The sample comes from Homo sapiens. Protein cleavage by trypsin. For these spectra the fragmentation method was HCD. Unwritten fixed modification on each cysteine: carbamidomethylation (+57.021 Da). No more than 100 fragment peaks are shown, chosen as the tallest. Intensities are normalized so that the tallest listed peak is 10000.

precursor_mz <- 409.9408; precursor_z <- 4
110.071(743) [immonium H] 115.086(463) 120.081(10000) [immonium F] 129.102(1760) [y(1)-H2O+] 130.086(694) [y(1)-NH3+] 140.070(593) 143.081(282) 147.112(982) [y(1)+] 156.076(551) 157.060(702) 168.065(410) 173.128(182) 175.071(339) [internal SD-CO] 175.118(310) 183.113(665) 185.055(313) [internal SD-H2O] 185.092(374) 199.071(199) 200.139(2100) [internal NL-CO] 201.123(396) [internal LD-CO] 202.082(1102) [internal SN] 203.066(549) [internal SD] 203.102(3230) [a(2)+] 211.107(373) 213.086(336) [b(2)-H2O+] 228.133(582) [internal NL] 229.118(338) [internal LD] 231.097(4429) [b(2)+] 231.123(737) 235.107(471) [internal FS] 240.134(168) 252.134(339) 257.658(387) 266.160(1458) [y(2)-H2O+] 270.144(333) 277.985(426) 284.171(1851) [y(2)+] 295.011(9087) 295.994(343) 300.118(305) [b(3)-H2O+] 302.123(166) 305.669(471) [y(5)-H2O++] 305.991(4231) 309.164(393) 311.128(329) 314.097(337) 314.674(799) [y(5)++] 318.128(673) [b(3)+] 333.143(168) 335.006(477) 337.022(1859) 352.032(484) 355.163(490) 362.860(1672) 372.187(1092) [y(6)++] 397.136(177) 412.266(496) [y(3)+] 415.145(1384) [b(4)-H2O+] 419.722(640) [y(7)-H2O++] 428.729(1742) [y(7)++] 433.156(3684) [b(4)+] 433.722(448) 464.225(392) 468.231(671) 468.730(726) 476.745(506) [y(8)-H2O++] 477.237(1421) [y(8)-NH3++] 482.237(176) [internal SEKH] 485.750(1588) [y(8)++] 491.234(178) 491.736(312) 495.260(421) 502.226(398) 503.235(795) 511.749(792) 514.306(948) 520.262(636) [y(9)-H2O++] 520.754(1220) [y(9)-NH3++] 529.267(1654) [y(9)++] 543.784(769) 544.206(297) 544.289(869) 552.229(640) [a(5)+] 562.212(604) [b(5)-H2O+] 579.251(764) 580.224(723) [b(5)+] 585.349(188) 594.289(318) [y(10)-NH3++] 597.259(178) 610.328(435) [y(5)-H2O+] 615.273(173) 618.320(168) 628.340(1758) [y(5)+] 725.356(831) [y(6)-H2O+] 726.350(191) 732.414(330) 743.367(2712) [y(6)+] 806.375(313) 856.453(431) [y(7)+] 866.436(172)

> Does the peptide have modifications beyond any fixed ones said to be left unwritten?
No, there is none to report.

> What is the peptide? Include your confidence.
TESDFSNLDSEKHK
ID confidence: secure

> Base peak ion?
m/z 120.081, ion immonium F, the immonium ion of phenylalanine.

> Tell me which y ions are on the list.
y1, y2, y3, y5, y6, y7, y8 and y9.

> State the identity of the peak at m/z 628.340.
m/z 628.340 represents y(5)+, namely the last 5 residues (SEKHK), charge 1+.